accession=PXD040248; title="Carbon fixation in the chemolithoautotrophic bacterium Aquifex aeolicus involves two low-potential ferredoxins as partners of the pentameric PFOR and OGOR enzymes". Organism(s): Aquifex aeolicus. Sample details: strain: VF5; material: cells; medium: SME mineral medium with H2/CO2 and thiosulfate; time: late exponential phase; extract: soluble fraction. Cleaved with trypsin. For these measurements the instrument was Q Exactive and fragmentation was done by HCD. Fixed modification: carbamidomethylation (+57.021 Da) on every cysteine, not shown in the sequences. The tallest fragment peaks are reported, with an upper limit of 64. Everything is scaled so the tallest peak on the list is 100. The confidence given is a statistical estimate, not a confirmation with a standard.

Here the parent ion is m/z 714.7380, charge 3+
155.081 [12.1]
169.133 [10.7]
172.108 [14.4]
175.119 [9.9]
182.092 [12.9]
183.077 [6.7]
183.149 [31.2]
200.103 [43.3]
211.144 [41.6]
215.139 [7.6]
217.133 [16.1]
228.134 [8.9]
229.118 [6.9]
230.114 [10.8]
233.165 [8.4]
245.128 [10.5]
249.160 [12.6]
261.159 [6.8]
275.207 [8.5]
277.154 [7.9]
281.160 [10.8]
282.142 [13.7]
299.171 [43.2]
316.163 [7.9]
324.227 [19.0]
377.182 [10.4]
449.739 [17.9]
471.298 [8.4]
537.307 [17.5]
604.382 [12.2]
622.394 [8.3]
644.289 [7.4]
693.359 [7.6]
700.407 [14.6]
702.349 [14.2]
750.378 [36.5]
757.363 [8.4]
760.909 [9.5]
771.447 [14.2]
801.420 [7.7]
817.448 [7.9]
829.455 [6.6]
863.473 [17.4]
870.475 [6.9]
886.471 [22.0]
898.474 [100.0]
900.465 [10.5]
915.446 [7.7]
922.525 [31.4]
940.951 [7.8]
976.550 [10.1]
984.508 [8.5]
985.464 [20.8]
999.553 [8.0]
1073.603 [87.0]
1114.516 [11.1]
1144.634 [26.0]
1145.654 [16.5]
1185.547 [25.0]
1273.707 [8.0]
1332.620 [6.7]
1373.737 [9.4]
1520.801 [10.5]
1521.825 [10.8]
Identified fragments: 1073.603: y10, 200.103: b2, 299.171: b3, 211.144: int PL, 750.378: y7, 922.525: y17++, 183.149: int PL-CO, 1144.634: y11, 324.227: int PLI, 537.307: y10++, 863.473: y8, 700.407: int PLIFTQ, 172.108: a2, 282.142: b3-NH3, 182.092: b2-H2O, 604.382: b6-H2O, 230.114: int TQ, 281.160: b3-H2O, 1520.801: y14, 377.182: int FTQ, 976.550: y9, 760.909: y14++, 1373.737: y13, 275.207: y2, 471.298: int PLIF, 233.165: int IF-CO, 622.394: b6, 817.448: y15++, 693.359: y6, 261.159: int IF, 183.077: b2-NH3
Possible peptides:
- QAVPLIFTQAPLIGTGMEKK	99%
Mods: none
Elemental formula: C98H164N24O27S
Error: +0.2 ppm
Matched intensity: 57%
Protein match: DNA-directed RNA polymerase subunit beta (rpoB, O67762)
Location: 769-788